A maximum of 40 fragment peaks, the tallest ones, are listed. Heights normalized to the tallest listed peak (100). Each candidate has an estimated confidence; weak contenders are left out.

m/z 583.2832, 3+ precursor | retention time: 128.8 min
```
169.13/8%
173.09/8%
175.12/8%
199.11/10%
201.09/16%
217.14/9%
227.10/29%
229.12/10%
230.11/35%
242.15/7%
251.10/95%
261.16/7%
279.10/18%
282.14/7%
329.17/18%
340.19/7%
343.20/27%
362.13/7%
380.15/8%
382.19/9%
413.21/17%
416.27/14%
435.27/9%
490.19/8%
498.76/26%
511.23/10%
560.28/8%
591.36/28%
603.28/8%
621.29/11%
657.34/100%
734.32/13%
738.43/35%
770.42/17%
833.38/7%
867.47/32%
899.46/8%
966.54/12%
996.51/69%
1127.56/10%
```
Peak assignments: {"y3": 413.21, "y4": 560.28, "y5": 657.34, "y5^2+": 329.17, "y6": 770.42, "y7": 899.46, "y8": 996.51, "y8^2+": 498.76, "y9": 1127.56, "b2": 279.10, "b3": 380.15, "b5": 621.29, "b3-H2O": 362.13, "b4-H2O": 490.19, "b5-H2O": 603.28, "b6-H2O": 734.32, "a2": 251.10, "int. PE-CO": 199.11, "int. PE": 227.10, "int. TQ": 230.11, "int. QL": 242.15, "int. PEI": 340.19, "int. TQL": 343.20, "int. PFH": 382.19, "int. PFHE": 511.23}
Sequence: DYTQLMPEIPFHEK [firm, 99%]
Modified residues: none
Molecular formula: C80H118N18O24S
Precursor error: -0.5 ppm
Share of listed intensity explained: 73%
Backbone bonds with an ion: 9 of 13
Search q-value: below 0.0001
Protein match: mannose-1-phosphate guanylyltransferase (xanB, O66852)
Organism: Aquifex aeolicus
Neutral mass: 1746.828 Da
Order not fixed by the main ion series: D1-Y2, Q4-L5, H12-K14
Probable co-eluting peptide: EAVEFGVLFR (2+, m/z 583.81): y1 175.12, b2 201.09, y3 435.27, y5 591.36, y6 738.43, y7 867.47, y8 966.54

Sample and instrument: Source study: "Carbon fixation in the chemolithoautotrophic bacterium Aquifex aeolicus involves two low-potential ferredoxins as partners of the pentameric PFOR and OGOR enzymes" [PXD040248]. The sample analysed here came from Aquifex aeolicus. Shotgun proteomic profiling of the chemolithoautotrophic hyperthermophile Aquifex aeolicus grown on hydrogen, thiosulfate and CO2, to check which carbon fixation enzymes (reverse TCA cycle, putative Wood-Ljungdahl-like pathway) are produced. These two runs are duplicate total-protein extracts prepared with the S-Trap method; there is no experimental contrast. The sample: strain: VF5; material: cells; medium: SME mineral medium with thiosulfate under H2/CO2; time: late exponential phase; extract: total protein extract (5% SDS), S-Trap digestion. The enzyme used for digestion was trypsin. The peptide ions were fragmented by HCD; the mass spectrometer was Q Exactive.